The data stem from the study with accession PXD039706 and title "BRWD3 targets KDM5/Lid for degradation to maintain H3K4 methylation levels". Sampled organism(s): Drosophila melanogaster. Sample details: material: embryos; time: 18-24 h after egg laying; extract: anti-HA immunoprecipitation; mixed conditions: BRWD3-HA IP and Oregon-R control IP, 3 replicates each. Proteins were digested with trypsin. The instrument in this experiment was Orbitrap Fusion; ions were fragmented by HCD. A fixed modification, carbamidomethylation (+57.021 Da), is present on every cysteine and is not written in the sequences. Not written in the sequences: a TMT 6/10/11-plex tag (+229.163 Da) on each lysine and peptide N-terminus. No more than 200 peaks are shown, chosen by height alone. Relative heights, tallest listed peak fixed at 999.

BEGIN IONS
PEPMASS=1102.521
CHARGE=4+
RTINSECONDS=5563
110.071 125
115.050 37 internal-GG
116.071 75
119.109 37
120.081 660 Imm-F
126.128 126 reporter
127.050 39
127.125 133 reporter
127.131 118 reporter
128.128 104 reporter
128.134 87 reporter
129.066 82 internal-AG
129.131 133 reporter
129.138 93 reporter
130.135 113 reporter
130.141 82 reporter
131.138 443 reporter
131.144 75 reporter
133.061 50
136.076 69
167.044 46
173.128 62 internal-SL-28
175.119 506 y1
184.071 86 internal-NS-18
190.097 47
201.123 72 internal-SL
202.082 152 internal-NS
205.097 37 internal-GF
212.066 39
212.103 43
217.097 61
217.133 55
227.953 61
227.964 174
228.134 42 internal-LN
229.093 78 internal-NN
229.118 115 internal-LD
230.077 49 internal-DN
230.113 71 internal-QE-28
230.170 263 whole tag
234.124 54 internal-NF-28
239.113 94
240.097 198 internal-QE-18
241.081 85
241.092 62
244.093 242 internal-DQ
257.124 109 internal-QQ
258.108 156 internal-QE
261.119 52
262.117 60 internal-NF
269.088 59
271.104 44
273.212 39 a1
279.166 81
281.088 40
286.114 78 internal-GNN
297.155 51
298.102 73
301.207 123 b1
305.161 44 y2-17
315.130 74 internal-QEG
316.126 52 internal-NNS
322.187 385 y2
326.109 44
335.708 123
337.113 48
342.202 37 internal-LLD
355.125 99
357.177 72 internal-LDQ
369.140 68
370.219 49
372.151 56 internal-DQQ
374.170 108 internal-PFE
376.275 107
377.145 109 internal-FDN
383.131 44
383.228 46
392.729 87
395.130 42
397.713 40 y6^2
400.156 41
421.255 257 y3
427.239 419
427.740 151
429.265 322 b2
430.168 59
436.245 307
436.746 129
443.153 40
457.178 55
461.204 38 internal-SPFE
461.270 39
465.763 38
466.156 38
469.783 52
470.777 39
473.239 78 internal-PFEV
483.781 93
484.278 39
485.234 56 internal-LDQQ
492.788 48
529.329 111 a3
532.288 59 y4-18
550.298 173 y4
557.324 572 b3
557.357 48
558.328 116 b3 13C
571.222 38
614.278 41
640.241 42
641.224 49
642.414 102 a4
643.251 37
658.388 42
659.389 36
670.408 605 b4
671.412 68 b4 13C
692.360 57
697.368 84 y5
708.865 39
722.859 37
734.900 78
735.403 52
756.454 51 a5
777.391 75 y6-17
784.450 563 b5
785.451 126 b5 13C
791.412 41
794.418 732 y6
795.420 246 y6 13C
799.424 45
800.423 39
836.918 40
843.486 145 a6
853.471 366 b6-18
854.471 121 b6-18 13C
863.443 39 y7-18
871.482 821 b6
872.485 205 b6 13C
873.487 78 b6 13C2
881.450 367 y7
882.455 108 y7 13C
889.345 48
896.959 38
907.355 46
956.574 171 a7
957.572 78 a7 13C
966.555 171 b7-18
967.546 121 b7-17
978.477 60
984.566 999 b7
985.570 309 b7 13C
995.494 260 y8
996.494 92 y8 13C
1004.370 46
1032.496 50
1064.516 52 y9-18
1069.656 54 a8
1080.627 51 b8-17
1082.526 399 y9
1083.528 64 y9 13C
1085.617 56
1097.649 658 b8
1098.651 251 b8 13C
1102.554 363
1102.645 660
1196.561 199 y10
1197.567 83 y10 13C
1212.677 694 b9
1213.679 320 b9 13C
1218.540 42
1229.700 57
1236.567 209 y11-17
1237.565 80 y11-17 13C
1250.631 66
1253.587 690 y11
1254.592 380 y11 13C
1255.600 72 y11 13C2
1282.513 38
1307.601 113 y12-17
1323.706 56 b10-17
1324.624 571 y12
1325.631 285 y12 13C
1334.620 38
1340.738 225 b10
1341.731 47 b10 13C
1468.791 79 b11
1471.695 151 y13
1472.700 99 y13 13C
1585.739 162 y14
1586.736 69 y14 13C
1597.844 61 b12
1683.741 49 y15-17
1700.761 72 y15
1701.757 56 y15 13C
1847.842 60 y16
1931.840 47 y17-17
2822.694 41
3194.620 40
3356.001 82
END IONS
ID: AQQLNSLLDQQEGFGGGGGGNNSTFDNFAGNSNSPFEVFR, 99%
Modified residues: only the fixed ones | Chemical formula: C187[13C]4H281N54[15N]O66 | Calculated monoisotopic mass: 4406.0427 Da | Share of listed intensity explained: 77% | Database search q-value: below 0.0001 | Order not shown by the fragments: G13-T24